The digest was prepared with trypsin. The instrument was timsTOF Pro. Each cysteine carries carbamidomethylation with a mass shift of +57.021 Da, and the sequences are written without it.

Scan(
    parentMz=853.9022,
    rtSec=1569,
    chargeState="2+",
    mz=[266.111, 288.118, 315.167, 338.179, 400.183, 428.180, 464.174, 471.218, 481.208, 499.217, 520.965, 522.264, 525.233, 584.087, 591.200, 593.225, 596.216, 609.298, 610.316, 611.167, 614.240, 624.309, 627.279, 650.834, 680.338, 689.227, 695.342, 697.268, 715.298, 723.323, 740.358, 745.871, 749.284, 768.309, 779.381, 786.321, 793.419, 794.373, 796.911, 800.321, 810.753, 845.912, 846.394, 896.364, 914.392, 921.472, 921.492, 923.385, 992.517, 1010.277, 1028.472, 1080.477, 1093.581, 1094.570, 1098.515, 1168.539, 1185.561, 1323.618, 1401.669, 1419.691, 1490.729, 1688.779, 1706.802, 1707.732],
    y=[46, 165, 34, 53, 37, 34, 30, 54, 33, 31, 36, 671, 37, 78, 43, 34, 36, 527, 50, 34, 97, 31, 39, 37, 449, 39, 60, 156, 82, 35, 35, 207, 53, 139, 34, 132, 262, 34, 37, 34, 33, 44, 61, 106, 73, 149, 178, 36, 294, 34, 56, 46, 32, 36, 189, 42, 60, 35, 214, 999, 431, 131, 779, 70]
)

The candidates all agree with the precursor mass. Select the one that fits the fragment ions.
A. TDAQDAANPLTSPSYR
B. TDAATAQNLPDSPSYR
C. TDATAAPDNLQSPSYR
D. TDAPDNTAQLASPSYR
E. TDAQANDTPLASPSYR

(D)
Matching the b and y ions to the spectrum gives 9 for A, 10 for B, 10 for C, 18 for D and 12 for E.

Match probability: 99%
Ions assigned: {"y13": 1419.691, "parent": 1706.802, "y4": 522.264, "y5": 609.298, "y6": 680.338, "y14": 1490.729, "y9": 992.517, "y7": 793.419, "y13-H2O": 1401.669, "y14²⁺": 745.871, "b11": 1098.515, "b3": 288.118, "b7-H2O": 697.268, "y8": 921.472, "b8-H2O": 768.309, "b8": 786.321, "b9-H2O": 896.364, "b6": 614.240, "b7": 715.298, "b9": 914.392, "b12": 1185.561, "y2": 338.179, "b11-H2O": 1080.477, "PDNTAQ internal": 627.279, "y15-H2O²⁺": 794.373, "PDNT internal": 428.180, "y10": 1093.581, "PDNTA internal": 499.217}